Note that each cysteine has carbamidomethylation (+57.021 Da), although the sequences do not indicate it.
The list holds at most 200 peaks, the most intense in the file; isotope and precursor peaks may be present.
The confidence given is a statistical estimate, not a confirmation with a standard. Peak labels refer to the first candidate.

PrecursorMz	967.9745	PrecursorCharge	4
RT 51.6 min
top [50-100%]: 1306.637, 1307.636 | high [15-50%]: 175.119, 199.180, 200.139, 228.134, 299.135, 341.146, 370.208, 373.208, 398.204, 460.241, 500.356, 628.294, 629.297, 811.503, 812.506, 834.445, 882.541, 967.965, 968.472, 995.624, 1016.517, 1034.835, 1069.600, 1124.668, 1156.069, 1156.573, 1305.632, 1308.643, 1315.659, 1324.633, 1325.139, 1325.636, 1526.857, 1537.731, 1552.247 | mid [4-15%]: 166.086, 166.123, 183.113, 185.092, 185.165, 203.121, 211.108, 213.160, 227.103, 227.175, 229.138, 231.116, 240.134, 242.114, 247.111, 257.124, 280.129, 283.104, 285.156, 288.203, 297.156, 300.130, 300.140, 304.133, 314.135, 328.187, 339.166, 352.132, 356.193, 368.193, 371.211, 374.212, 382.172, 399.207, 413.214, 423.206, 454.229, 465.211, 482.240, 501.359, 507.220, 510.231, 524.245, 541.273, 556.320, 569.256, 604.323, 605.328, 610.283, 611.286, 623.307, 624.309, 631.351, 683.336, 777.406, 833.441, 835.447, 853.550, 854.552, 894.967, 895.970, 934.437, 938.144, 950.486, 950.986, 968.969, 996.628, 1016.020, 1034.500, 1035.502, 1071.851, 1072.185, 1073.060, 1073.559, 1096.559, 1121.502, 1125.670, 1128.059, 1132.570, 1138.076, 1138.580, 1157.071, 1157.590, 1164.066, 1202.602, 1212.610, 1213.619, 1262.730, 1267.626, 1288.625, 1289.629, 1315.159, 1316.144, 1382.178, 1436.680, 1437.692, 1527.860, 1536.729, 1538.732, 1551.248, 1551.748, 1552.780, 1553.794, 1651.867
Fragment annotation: 175.119 is y1, 288.203 is y2, 500.356 is y4, 811.503 is y7, 882.541 is y8, 995.624 is y9, 1124.668 is y10, 1651.867 is y14, 894.967 is y15²⁺, 1016.020 is y17²⁺, 1138.076 is y19²⁺, 1202.602 is y20²⁺, 1324.633 is y22²⁺, 1551.248 is y26²⁺, 1034.500 is y26³⁺, 228.134 is b2, 356.193 is b3, 413.214 is b4, 950.486 is y16-NH3²⁺, 1436.680 is y24-NH3²⁺, 211.108 is b2-NH3, 339.166 is b3-NH3, 510.231 is b5-NH3, 200.139 is a2, 285.156 is GNL internal, 300.130 is QGN internal, 328.187 is VDL internal, 341.146 is QPD internal, 454.229 is LQPD internal, 569.256 is PDQID internal, 229.138 is b2 13C, 501.359 is y4 13C, 812.506 is y7 13C, 950.986 is y16-NH3²⁺ 13C, 996.628 is y9 13C, 1016.517 is y17²⁺ 13C, 1034.835 is y26³⁺ 13C, 1125.670 is y10 13C, 1138.580 is y19²⁺ 13C, 1325.139 is y22²⁺ 13C, 1325.636 is y22²⁺ 13C2, 1551.748 is y26²⁺ 13C, 1552.247 is y26²⁺ 13C2
Peptide candidates: {"VQQGNLQPDQIDEEMLNQHVCMHELAPVDLVIR": "99%"}
Molecular formula: C164H266N48O54S3; Calculated monoisotopic mass: 3867.8706 Da; Cleavages seen: 17 of 32; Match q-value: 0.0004; Organism: Escherichia coli; Measured neutral mass: 3867.869 Da

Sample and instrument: In terms of species, the sample is from Escherichia coli. Experimental condition: run type: fraction series; strain: K12; material: affinity pull-down eluate from cell lysate; genotype: SPA-tagged nusG; treatment: anti-FLAG pull-down, bait NusG; extract: sulfo-SDA crosslinked tryptic peptides, peptide size exclusion fraction; fraction: SEC fraction 06. The proteins had been digested by trypsin. Note that the instrument was Orbitrap Fusion Lumos.